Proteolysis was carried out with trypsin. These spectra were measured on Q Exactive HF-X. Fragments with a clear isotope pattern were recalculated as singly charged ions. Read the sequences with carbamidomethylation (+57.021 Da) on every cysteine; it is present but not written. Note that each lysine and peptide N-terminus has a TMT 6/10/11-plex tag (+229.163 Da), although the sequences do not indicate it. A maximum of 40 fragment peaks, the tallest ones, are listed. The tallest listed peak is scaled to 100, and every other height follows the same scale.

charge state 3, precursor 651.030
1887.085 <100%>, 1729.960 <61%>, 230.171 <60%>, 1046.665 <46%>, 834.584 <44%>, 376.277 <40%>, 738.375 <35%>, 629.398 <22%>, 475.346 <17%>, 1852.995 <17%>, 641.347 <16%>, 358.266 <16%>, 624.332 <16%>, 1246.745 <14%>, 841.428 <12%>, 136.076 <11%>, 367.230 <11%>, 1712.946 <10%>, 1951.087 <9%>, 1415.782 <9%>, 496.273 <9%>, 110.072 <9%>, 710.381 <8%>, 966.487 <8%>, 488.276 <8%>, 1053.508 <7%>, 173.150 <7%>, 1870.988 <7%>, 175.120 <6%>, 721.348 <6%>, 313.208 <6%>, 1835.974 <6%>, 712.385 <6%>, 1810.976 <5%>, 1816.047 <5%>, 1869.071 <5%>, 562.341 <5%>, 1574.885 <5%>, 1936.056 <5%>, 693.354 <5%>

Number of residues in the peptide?
Residue count: 11.

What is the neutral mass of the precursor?
It comes to 1950.068 Da, via (m/z − 1.00728) × 3.

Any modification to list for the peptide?
Yes, it has oxidation on M1.

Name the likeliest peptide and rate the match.
#1 M(+15.99)VNDAEPDTKK | 99%

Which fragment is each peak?
- 230.171: whole tag
- 358.266: y1-H2O
- 376.277: y1
- 641.347: b4-CH4SO
- 712.385: b5-CH4SO
- 834.584: y3
- 841.428: b6-CH4SO
- 1046.665: y5
- 1053.508: b8-CH4SO
- 1246.745: y7
- 1574.885: y10
- 1951.087: precursor

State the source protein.
ATP-dependent RNA helicase DDX18 (DDX18, Q9NVP1), residues 117 to 127.

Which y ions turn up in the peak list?
y1, y3, y5, y7 and y10.

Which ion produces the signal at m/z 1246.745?
m/z 1246.745, ion y7, the last 7 residues (AEPDTKK), charge 1+.

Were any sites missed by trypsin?
1 altogether: after K10.